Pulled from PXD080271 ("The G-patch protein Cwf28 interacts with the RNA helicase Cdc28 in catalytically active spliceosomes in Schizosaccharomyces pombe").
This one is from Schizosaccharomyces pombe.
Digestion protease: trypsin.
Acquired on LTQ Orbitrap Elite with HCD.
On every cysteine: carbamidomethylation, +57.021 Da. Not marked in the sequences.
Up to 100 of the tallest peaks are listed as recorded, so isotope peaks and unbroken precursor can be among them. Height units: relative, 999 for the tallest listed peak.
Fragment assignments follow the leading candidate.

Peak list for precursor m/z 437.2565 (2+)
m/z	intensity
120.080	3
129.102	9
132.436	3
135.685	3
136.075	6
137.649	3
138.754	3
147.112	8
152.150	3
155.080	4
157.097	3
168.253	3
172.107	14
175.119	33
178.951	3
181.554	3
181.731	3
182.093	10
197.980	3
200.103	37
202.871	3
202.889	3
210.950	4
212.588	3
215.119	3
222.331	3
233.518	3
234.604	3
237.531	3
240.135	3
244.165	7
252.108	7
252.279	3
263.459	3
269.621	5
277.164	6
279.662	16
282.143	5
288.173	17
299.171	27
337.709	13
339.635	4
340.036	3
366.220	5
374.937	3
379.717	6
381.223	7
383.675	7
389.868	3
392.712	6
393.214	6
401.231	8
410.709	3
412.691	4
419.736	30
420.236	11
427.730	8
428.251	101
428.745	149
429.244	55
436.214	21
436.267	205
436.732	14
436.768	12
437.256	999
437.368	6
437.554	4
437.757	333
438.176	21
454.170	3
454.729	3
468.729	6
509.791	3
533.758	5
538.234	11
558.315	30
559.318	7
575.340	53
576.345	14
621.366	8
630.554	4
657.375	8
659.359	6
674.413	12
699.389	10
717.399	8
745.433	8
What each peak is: y(1)+ +R = 175.119; y(4)+ +PFR = 575.340; y(4)++ = 288.173; y(5)+ +V = 674.413; y(5)++ = 337.709; b(2)+ +QA = 200.103; b(3)+ +V = 299.171; b(6)+ +PFR = 699.389; y(4)-NH3+ = 558.315; y(4)-NH3++ = 279.662; y(5)-NH3+ = 657.375; b(2)-H2O+ = 182.093; b(3)-NH3+ = 282.143; a(2)+ = 172.107; p-H2O++ = 428.251; p-NH3++ = 428.745; p++ = 437.256; int(PFR) = 401.231; immonium F = 120.080; p-NH3++ isotope = 429.244; p++ isotope = 437.757; y(4)-NH3+ isotope = 559.318; y(4)+ isotope = 576.345
Peptide call: QAVPFRR
P(correct): 70%
Precursor neutral mass: 872.498 Da